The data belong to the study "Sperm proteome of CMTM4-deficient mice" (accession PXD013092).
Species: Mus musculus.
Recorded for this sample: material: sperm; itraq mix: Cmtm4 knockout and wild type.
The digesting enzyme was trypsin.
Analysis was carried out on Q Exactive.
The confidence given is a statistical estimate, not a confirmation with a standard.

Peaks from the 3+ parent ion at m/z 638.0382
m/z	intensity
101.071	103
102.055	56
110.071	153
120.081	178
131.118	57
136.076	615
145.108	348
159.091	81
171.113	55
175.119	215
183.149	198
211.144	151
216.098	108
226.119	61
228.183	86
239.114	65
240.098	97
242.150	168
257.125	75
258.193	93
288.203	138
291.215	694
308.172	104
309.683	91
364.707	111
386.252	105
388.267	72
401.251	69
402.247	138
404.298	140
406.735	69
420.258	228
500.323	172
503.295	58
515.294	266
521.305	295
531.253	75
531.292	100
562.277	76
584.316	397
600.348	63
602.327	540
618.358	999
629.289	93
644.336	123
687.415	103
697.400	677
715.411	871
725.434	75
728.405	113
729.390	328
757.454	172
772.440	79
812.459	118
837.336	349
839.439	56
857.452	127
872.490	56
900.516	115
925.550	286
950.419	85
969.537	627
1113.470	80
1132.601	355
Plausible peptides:
  (+144.10)-LQESLPILQQPTEK(+144.10) 0.99
Molecular formula: C80[13C]6H146N20[15N]2O26
Monoisotopic mass: 1911.0921 Da
Error: +0.4 ppm
Share of listed intensity explained: 61%
From protein: Perilipin-3 (Plin3, Q9DBG5)
Protein positions: 103-116
Protein's organism: Mus musculus
Precursor neutral mass: 1911.093 Da
Ion assignments:
291.22 y1
420.26 y2
521.31 y3
618.36 y4
309.68 y4²⁺
258.19 b1
386.25 b2
515.29 b3
602.33 b4
715.41 b5
812.46 b6
925.55 b7
402.25 y2-H2O
503.30 y3-H2O
600.35 y4-H2O
728.41 y5-H2O
729.39 y5-NH3
364.71 y5-H2O²⁺
857.45 y6-NH3
584.32 b4-H2O
697.40 b5-H2O
687.42 a5
183.15 int. LP-CO
211.14 int. LP
226.12 int. QP
242.15 int. LQ
257.13 int. QQ
101.07 imm(Q)
102.06 imm(E)
145.11 intact tag